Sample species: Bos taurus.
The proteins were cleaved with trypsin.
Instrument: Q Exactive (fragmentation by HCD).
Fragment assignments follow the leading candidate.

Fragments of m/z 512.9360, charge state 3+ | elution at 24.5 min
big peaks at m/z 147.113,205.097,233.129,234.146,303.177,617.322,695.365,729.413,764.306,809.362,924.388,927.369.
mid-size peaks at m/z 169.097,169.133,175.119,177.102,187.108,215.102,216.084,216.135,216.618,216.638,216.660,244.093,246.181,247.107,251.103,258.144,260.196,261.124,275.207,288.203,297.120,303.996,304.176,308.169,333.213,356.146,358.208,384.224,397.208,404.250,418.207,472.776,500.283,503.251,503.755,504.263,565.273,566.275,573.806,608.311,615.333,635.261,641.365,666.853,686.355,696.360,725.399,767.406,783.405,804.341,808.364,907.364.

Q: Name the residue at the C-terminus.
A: Lysine, symbol K.

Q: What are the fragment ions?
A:
147.11	y1
177.10	a2
205.10	b2
275.21	y2
308.17	y5-NH3++
356.15	PEE internal
472.78	y8++
573.81	y10++
608.31	y11-H2O++
615.33	y5-NH3
617.32	y11++
666.85	y12++
686.36	y13-H2O++
695.37	y13++
729.41	y6

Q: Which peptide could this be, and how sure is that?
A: FGVSSDSKPEEVKK, almost certain

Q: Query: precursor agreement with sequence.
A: The mass error is +2.0 ppm, as the calculated m/z is 512.9350.

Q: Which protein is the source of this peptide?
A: Nuclear pore complex protein Nup153 (NUP153, A0A3Q1MAS6), residues 963 to 976.

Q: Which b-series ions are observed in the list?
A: b2.